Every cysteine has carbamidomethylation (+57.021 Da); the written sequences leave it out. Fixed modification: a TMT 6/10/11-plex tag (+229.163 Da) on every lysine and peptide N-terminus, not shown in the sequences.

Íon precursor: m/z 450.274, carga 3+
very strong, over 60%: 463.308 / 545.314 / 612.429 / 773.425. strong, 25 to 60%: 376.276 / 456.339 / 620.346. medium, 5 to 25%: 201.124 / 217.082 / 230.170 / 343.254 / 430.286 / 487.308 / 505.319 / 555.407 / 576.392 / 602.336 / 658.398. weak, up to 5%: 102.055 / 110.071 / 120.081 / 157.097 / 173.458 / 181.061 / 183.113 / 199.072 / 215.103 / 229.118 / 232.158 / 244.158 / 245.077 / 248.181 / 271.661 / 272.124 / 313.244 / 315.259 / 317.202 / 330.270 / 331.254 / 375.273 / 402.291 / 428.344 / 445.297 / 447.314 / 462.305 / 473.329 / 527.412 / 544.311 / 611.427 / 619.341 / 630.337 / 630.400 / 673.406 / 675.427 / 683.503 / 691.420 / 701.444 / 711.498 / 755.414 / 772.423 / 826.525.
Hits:
1. SLDLDISK 0.99
Modifications: only the fixed ones | Theoretical neutral mass: 1347.8015 Da | Intensity explained: 58% | Bond coverage: 7 of 7 | Source protein: 3-ketoacyl-CoA thiolase, mitochondrial (ACAA2, P42765) | Residues: 333-340 | Taxon: Homo sapiens
Peak annotations: 376.276 [y(1)]; 463.308 [y(2)]; 232.158 [y(2)²⁺]; 576.392 [y(3)]; 691.420 [y(4)]; 317.202 [b(1)]; 430.286 [b(2)]; 545.314 [b(3)]; 658.398 [b(4)]; 773.425 [b(5)]; 445.297 [y(2)-H2O]; 673.406 [y(4)-H2O]; 755.414 [b(5)-H2O]; 402.291 [a(2)]; 630.400 [a(4)]; 183.113 [int(IS-H2O)]; 201.124 [int(IS)]; 229.118 [int(LD)]; 230.170 [whole tag]

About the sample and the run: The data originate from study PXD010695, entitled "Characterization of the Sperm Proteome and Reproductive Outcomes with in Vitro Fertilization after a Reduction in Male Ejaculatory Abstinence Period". This sample is of Homo sapiens origin. Experimental condition: material: sperm from semen; clinical group: normal. The peptides come from proteins digested with trypsin. Precursors were fragmented using HCD; instrument: Orbitrap Fusion.